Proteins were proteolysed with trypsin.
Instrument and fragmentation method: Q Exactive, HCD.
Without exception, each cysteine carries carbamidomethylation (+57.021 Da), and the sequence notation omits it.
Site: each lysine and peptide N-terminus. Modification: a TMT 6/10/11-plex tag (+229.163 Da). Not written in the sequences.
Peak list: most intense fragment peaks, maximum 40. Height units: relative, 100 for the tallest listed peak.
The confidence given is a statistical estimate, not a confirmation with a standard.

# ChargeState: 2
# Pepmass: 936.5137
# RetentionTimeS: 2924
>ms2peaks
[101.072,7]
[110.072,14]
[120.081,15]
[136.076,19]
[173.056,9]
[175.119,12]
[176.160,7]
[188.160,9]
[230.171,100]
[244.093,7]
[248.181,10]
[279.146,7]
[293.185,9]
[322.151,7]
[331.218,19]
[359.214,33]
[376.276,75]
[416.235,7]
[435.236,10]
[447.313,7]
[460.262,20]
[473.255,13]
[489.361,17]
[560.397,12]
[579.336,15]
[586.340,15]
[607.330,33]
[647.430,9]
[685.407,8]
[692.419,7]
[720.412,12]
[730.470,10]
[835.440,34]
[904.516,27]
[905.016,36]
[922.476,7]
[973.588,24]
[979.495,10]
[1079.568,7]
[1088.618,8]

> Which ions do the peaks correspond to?
376.276 y1, 489.361 y2, 560.397 y3, 647.430 y4, 359.214 b1, 460.262 b2, 607.330 b3, 720.412 b4, 835.440 b5, 922.476 b6, 979.495 b7, 730.470 y5-CH4SO, 973.588 y8-CH4SO, 1088.618 y9-CH4SO, 331.218 a1, 579.336 a3, 692.419 a4, 904.516 precursor-CH4SO²⁺, 120.081 immonium F, 230.171 intact tag, 905.016 precursor-CH4SO²⁺ M+1

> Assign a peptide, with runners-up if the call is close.
1. ETFIDSGVM(ox)SAIK (99%)

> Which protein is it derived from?
Protein IWS1 homolog (Iws1, Q8C1D8), residues 552 to 564.

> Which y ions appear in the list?
y1, y2, y3 and y4.